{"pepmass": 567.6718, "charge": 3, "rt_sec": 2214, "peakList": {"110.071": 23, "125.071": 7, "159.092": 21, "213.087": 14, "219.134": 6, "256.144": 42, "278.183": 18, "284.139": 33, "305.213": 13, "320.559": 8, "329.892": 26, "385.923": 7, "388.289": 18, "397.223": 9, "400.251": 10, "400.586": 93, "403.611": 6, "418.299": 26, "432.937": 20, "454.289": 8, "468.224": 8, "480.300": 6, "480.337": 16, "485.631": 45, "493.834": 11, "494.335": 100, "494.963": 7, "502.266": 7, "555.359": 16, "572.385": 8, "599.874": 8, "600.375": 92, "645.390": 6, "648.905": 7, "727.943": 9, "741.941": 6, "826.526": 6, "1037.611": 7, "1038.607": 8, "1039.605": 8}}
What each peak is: {"219.134": "y2", "502.266": "y4", "418.299": "b1", "555.359": "b2", "278.183": "b2^2+", "494.335": "b3^2+", "600.375": "b5^2+", "648.905": "b6^2+", "741.941": "b7^2+", "213.087": "internal-PD", "256.144": "internal-PW-CO", "284.139": "internal-PW", "397.223": "internal-PWL", "645.390": "internal-K[TMTpro]PD", "110.071": "H immonium", "159.092": "W immonium", "305.213": "whole tag"}
Possible sequences:
#1 [TMTpro]-IHK[TMTpro]PDPWLS | 0.98
Modifications: a TMTpro tag on the N-terminus and a TMTpro tag on K3
Formula: C68[13C]14H127N15[15N]4O19
Calculated mass: 1699.9907 Da
Intensity explained: 55%
Bonds covered: 6 of 8
From protein: Peroxisomal bifunctional enzyme (Ehhadh, Q9DBM2)
Location: 584-592
Organism: Mus musculus
Observed mass: 1699.994 Da
Cleavage: one end was not made by the enzyme
Stretches of unproven order: P4-D5, L8-S9

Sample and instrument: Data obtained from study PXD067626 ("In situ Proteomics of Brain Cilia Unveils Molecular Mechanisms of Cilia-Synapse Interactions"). The sample material stems from Mus musculus. The sample: extract: streptavidin-enriched biotinylated proteins; fraction: fraction 6. The digestion used trypsin. These are HCD spectra.